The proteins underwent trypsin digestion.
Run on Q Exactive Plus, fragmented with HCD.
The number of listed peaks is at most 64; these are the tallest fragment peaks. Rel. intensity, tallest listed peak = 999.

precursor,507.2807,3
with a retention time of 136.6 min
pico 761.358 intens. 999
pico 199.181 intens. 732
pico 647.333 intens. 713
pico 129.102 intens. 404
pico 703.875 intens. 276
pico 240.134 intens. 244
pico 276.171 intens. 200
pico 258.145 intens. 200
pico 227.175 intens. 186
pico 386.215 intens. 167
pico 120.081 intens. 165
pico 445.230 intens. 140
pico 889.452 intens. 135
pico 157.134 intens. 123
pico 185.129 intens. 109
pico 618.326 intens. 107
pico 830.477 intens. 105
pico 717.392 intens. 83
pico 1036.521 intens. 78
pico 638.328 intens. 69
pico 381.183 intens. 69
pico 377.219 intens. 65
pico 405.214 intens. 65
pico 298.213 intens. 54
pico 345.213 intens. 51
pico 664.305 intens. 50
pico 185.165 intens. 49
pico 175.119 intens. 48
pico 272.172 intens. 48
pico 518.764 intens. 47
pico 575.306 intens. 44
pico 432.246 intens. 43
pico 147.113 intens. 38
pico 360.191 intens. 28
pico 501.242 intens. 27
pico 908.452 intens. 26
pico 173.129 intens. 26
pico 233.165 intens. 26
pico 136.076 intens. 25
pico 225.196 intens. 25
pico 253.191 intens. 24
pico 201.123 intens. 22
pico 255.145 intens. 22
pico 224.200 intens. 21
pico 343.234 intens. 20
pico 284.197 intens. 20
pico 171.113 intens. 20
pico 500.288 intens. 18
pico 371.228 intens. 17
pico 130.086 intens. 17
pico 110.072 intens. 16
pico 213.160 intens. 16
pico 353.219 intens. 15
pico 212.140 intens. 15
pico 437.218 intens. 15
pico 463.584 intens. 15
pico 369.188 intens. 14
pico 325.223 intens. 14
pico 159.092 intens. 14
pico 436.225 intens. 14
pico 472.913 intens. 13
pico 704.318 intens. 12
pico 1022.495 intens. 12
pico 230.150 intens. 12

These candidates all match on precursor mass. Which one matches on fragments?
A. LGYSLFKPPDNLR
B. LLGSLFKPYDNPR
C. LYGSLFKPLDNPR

B. Matched b and y ions stand at 3 for A, 17 for B and 5 for C.

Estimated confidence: 99%
Labelled peaks:
- 120.081: immonium F
- 136.076: immonium Y
- 171.113: LG internal
- 173.129: SL-CO internal
- 175.119: y1
- 199.181: a2
- 201.123: SL internal
- 227.175: b2
- 240.134: LGS-H2O internal
- 255.145: y2-NH3
- 258.145: LGS internal
- 272.172: y2
- 276.171: FK internal
- 284.197: b3
- 343.234: a4
- 353.219: b4-H2O
- 369.188: y3-NH3
- 371.228: b4
- 381.183: y6 2+
- 386.215: y3
- 405.214: GSLF internal
- 436.225: y7-H2O 2+
- 445.230: y7 2+
- 501.242: y4
- 518.764: y8 2+
- 575.306: y9 2+
- 638.328: y11-H2O 2+
- 647.333: y11 2+
- 664.305: y5
- 703.875: y12 2+
- 761.358: y6
- 889.452: y7
- 1036.521: y8